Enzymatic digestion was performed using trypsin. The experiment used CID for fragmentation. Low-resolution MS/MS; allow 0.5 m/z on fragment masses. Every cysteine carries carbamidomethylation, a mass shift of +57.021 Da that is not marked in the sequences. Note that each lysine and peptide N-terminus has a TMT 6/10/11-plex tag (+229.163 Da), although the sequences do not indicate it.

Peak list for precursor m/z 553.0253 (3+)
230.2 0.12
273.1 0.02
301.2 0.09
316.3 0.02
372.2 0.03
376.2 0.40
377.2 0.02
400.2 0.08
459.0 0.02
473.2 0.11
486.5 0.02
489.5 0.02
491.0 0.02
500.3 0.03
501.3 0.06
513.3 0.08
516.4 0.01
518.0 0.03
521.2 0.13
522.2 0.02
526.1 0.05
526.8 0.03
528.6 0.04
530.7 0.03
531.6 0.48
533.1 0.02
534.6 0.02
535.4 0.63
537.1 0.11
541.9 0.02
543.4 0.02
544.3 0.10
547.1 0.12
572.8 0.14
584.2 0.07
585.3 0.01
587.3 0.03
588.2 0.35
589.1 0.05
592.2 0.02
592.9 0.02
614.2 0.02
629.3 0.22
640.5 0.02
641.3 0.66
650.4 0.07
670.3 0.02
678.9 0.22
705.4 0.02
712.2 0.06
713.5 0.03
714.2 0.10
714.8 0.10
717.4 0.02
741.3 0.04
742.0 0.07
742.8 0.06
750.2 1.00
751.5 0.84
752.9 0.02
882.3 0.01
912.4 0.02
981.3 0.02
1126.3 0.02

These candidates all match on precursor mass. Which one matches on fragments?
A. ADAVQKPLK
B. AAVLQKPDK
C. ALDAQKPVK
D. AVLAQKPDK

D, that is, AVLAQKPDK. How many b and y ions match? 7 for A, 12 for B, 7 for C and 15 for D.

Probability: 0.99
Fragment matches: [(641.3, "b8(2+)"), (535.4, "b6(2+)"), (376.2, "y1"), (588.2, "y3"), (678.9, "y8(2+)"), (629.3, "y7(2+)"), (572.8, "y6(2+)"), (547.1, "parent-H2O(3+)"), (473.2, "y4(2+) or y2-H2O"), (537.1, "y5(2+)"), (301.2, "b1"), (400.2, "b2"), (513.3, "b3"), (589.1, "y3 isotope"), (372.2, "a2"), (377.2, "y1 isotope")]